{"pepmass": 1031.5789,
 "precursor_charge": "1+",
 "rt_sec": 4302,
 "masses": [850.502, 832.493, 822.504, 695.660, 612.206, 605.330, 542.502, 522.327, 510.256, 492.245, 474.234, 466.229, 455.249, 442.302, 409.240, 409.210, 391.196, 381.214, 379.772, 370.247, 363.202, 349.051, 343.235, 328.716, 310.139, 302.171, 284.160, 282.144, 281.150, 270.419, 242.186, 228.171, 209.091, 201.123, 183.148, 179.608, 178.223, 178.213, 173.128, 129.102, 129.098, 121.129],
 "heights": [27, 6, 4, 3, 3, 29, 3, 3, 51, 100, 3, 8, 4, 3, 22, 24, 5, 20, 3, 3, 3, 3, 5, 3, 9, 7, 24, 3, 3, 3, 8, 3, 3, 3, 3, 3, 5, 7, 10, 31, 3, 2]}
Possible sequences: {"[-17.0265]-QPTVTIKVY": "99%"}
Monoisotopic mass: 1030.5699 Da; Intensity explained: 80%; Backbone bonds with an ion: 7 of 8; Protein: Endoplasmic reticulum chaperone BiP (HSPA5, P11021); Location: 458-466; Protein's organism: Homo sapiens; Precursor neutral mass: 1030.572 Da; Stretches of unproven order: Q1-P2
Explained peaks: internal-TV-CO 173.128, internal-TV 201.123, b2 209.091, internal-KV 228.171, internal-IK 242.186, y2 281.150, a3 282.144, internal-TVT-H2O 284.160, internal-TVT 302.171, b3 310.139, internal-TIK 343.235, a4 381.214, b4-H2O 391.196, b4 409.210, y3 409.240, internal-VTIK 442.302, b5-H2O 492.245, b5 510.256, y4 522.327, b6-H2O 605.330, a8 822.504, b8-H2O 832.493, b8 850.502

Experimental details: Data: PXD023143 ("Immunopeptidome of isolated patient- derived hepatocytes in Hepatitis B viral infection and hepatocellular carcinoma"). The sample was prepared from Homo sapiens. Experimental condition: extract: HLA-I bound peptides (immunoprecipitation). Keep in mind that nobody digested this sample with a protease before measuring it. Mass spectrometer Orbitrap Fusion Lumos, fragmentation HCD.